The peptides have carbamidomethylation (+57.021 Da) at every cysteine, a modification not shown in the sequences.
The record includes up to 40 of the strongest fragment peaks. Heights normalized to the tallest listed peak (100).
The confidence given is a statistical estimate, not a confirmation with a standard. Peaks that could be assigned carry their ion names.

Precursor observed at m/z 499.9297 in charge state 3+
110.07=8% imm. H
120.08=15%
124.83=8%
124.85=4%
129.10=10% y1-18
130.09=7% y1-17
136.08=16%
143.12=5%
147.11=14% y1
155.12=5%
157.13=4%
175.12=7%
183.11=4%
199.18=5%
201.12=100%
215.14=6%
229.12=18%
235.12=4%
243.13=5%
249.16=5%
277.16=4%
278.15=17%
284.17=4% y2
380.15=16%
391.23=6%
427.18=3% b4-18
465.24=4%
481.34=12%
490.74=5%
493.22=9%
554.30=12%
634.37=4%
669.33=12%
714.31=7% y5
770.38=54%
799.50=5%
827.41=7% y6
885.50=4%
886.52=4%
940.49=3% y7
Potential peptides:
1. ESVELLLEDWHK [probable]
Elemental formula: C68H104N16O22
Calculated mass: 1496.7511 Da
Share of listed intensity explained: 14%
Cleavages seen: 5 of 11
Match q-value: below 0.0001
Protein match: Nesprin-2 (SYNE2, Q8WXH0)
Residues whose order the peaks leave open: E1-L5, E8-W10

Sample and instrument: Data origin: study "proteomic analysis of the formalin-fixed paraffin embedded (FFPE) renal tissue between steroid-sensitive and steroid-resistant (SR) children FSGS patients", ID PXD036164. The specimen is from Homo sapiens. The sample: material: kidney biopsy, formalin-fixed paraffin-embedded; clinical group: focal segmental glomerulosclerosis (children). The digestion used trypsin. Fragmentation was carried out by HCD, with Q Exactive HF as the instrument.